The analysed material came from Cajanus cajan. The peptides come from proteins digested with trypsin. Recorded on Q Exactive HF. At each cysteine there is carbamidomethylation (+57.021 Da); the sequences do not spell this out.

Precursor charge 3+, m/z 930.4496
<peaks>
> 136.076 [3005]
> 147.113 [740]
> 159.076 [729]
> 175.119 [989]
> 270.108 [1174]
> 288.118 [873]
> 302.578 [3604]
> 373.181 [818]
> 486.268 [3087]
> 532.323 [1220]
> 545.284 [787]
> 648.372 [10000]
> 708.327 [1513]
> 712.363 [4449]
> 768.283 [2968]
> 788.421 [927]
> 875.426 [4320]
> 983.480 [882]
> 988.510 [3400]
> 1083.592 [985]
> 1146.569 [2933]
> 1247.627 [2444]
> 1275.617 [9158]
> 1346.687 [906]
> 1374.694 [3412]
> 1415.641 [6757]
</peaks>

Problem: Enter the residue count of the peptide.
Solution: Residue count: 25.

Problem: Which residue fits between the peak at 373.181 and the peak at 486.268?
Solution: The observed gap, 113.087, agrees with the residue mass of leucine or isoleucine (L/I), 113.084.

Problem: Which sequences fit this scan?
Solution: RSEIPEYLTGEVPGDYGYDPFGLSK
Est. probability: 0.99

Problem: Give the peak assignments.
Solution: 136.08 = immonium Y, 147.11 = y_1, 159.08 = int(TG), 270.11 = int(PGD), 288.12 = int(TGE), 373.18 = b_3, 486.27 = b_4, 545.28 = b_9++, 648.37 = y_6, 708.33 = y_13++, 712.36 = b_6, 875.43 = b_7, 983.48 = y_9, 988.51 = b_8, 1146.57 = b_10, 1247.63 = a_11, 1275.62 = b_11, 1346.69 = a_12, 1374.69 = b_12, 1415.64 = y_13

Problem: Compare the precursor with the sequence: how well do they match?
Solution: Theory gives m/z 930.4483; the error is then +1.4 ppm.

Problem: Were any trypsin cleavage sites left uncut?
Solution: 1, after R1.

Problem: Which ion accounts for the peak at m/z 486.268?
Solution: That peak, m/z 486.268, is b_4: the first 4 residues (RSEI), charge 1+.

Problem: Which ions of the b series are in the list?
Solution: b3, b4, b6, b7, b8, b9, b10, b11 and b12.